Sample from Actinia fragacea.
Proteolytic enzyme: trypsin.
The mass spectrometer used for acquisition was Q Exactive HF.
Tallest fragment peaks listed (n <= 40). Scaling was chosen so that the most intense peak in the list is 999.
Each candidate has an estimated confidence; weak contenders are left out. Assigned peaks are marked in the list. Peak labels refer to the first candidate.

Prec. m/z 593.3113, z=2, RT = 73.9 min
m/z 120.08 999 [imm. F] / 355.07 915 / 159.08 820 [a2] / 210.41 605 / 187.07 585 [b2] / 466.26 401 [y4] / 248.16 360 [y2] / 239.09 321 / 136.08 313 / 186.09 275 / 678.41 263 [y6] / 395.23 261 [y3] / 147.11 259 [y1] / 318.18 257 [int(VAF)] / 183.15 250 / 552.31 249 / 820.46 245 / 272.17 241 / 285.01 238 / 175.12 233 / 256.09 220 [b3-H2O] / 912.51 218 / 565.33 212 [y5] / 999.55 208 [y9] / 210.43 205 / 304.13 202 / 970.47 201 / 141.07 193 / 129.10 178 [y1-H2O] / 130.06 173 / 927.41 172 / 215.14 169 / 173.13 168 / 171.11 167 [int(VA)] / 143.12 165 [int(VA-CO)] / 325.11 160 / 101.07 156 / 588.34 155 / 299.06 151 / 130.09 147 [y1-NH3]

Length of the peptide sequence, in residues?
It has 11 residues.

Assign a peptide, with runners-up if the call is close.
DASSFLVAFTK, 0.99

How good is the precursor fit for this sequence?
Referenced to the computed m/z of 593.3111, the error is +0.3 ppm.

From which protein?
Serine hydrolase-like protein (LOC116306932, A0A6P8J0D5, Actinia tenebrosa), residues 141 to 151.